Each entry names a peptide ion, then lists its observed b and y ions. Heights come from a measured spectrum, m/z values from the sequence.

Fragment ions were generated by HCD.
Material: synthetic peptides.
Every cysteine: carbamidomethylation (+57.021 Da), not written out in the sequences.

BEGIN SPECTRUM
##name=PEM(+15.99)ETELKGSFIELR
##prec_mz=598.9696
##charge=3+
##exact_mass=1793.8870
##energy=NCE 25
Ion m/z | relative abundance | Ion
175.119 | 10 | y1
227.103 | 48 | b2
288.203 | 68 | y2
339.203 | 4 | y5 2+
374.138 | 19 | b3
382.719 | 1 | y6 2+
411.229 | 1 | y7 2+
417.246 | 12 | y3
475.277 | 34 | y8 2+
487.729 | 7 | b8 2+
503.181 | 19 | b4
516.239 | 17 | b9 2+
530.330 | 22 | y4
531.819 | 88 | y9 2+
559.755 | 12 | b10 2+
596.340 | 9 | y10 2+
604.228 | 8 | b5
633.290 | 5 | b11 2+
646.864 | 26 | y11 2+
677.398 | 19 | y5
689.832 | 5 | b12 2+
711.385 | 26 | y12 2+
733.271 | 46 | b6
754.353 | 28 | b13 2+
764.430 | 17 | y6
784.903 | 89 | y13 2+
821.452 | 100 | y7
846.355 | 33 | b7
849.424 | 55 | y14 2+
949.547 | 9 | y8
974.450 | 3 | b8
1062.631 | 3 | y9
1191.673 | 1 | y10
END SPECTRUM

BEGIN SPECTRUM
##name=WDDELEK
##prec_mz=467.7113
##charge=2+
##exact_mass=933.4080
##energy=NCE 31
Ion m/z | relative abundance | Ion
147.113 | 51 | y1
276.155 | 22 | y2
302.114 | 7 | b2
389.239 | 18 | y3
518.282 | 16 | y4
633.309 | 39 | y5
748.336 | 100 | y6
END SPECTRUM

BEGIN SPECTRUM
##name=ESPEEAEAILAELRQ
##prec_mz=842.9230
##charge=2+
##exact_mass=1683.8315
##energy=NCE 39
Ion m/z | relative abundance | Ion
147.076 | 10 | y1
217.082 | 7 | b2
303.178 | 20 | y2
314.135 | 9 | b3
416.262 | 84 | y3
443.177 | 10 | b4
545.304 | 29 | y4
572.220 | 3 | b5
616.341 | 65 | y5
643.257 | 6 | b6
729.425 | 100 | y6
772.300 | 2 | b7
842.509 | 67 | y7
843.337 | 3 | b8
913.547 | 86 | y8
1042.589 | 69 | y9
1113.626 | 73 | y10
1242.669 | 45 | y11
1371.711 | 21 | y12
1468.764 | 9 | y13
END SPECTRUM

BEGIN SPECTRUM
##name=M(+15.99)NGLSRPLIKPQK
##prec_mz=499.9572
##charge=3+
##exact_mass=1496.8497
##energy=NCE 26
Ion m/z | relative abundance | Ion
147.113 | 5 | y1
262.086 | 19 | b2
319.107 | 7 | b3
338.166 | 4 | b6 2+
372.224 | 11 | y3
412.274 | 3 | y7 2+
432.191 | 1 | b4
490.324 | 5 | y8 2+
499.776 | 17 | b9 2+
533.840 | 40 | y9 2+
590.382 | 18 | y10 2+
613.403 | 3 | y5
618.893 | 100 | y11 2+
675.324 | 1 | b6
675.914 | 41 | y12 2+
726.487 | 1 | y6
823.540 | 5 | y7
END SPECTRUM

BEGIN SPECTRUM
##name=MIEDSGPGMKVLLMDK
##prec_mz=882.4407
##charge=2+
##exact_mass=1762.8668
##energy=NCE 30
Ion m/z | relative abundance | Ion
147.113 | 28 | y1
245.132 | 58 | b2
262.140 | 54 | y2
374.174 | 16 | b3
393.180 | 54 | y3
489.201 | 11 | b4
506.264 | 37 | y4
566.317 | 10 | y10 2+
573.270 | 2 | b11 2+
576.233 | 8 | b5
594.828 | 15 | y11 2+
619.348 | 26 | y5
629.812 | 3 | b12 2+
633.255 | 6 | b6
638.344 | 60 | y12 2+
695.857 | 44 | y13 2+
718.417 | 18 | y6
751.874 | 7 | b14 2+
760.378 | 100 | y14 2+
787.329 | 3 | b8
809.388 | 2 | b15 2+
816.920 | 34 | y15 2+
846.512 | 19 | y7
918.370 | 8 | b9
977.552 | 7 | y8
1034.574 | 6 | y9
1046.464 | 7 | b10
1131.626 | 57 | y10
1145.533 | 19 | b11
1188.648 | 47 | y11
1258.617 | 25 | b12
1275.680 | 35 | y12
1371.701 | 19 | b13
1390.707 | 27 | y13
1502.742 | 11 | b14
1519.750 | 35 | y14
1617.769 | 11 | b15
END SPECTRUM

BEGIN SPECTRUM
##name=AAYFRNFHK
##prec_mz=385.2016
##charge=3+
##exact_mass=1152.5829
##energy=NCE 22
Ion m/z | relative abundance | Ion
143.081 | 14 | b2
147.113 | 4 | y1
284.172 | 1 | y2
305.161 | 1 | b5 2+
306.145 | 1 | b3
351.196 | 1 | y5 2+
362.182 | 1 | b6 2+
424.730 | 12 | y6 2+
504.246 | 1 | b8 2+
506.262 | 100 | y7 2+
541.780 | 55 | y8 2+
545.283 | 1 | y4
701.384 | 1 | y5
848.453 | 1 | y6
870.426 | 1 | b7
END SPECTRUM

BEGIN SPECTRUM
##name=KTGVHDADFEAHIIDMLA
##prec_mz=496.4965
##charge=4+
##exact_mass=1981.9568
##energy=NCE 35
Ion m/z | relative abundance | Ion
203.139 | 15 | y2
230.150 | 2 | b2
237.126 | 2 | b7 3+
262.153 | 4 | b5 2+
287.171 | 1 | b3
319.666 | 9 | b6 2+
355.185 | 7 | b7 2+
386.240 | 5 | b4
412.698 | 10 | b8 2+
436.870 | 22 | b12 3+
474.565 | 11 | b13 3+
486.233 | 4 | b9 2+
512.260 | 4 | b14 3+
523.299 | 5 | b5
550.602 | 88 | b15 3+
550.754 | 5 | b10 2+
586.273 | 10 | b11 2+
638.326 | 3 | b6
654.802 | 57 | b12 2+
709.363 | 2 | b7
711.344 | 31 | b13 2+
767.886 | 8 | b14 2+
824.390 | 4 | b8
825.400 | 100 | b15 2+
890.920 | 5 | b16 2+
971.458 | 1 | b9
1100.501 | 3 | b10
1171.538 | 9 | b11
END SPECTRUM

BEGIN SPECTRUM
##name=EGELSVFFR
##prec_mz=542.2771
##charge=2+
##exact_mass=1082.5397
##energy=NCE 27
Ion m/z | relative abundance | Ion
175.119 | 8 | y1
187.071 | 8 | b2
284.666 | 1 | y4 2+
316.114 | 20 | b3
322.187 | 16 | y2
328.182 | 1 | y5 2+
384.724 | 4 | y6 2+
429.198 | 2 | b4
449.245 | 1 | y7 2+
469.256 | 62 | y3
477.756 | 1 | y8 2+
516.230 | 1 | b5
568.324 | 47 | y4
615.298 | 1 | b6
655.356 | 100 | y5
762.367 | 1 | b7
768.440 | 28 | y6
897.483 | 5 | y7
954.504 | 4 | y8
END SPECTRUM

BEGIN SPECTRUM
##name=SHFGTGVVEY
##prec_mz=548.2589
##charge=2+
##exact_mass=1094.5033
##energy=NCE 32
Ion m/z | relative abundance | Ion
182.081 | 100 | y1
225.098 | 21 | b2
311.124 | 6 | y2
372.167 | 19 | b3
410.192 | 3 | y3
429.188 | 5 | b4
530.236 | 7 | b5
686.326 | 93 | b7
785.394 | 51 | b8
914.437 | 18 | b9
END SPECTRUM

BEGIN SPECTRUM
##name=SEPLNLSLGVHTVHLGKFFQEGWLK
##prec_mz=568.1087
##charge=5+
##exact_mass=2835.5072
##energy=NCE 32
Ion m/z | relative abundance | Ion
147.113 | 60 | y1
217.082 | 100 | b2
260.197 | 29 | y2
503.298 | 15 | y4
609.662 | 47 | y15 3+
620.330 | 22 | y10 2+
632.340 | 24 | y5
642.684 | 10 | y16 3+
661.691 | 55 | y17 3+
676.872 | 19 | y11 2+
699.386 | 55 | y18 3+
728.397 | 68 | y19 3+
745.401 | 26 | y12 2+
760.399 | 20 | y6
794.935 | 11 | y13 2+
804.106 | 23 | y21 3+
845.459 | 33 | y14 2+
907.467 | 31 | y7
913.989 | 14 | y15 2+
992.034 | 25 | y17 2+
1048.576 | 11 | y18 2+
1054.536 | 20 | y8
1092.092 | 19 | y19 2+
1239.652 | 9 | y10
END SPECTRUM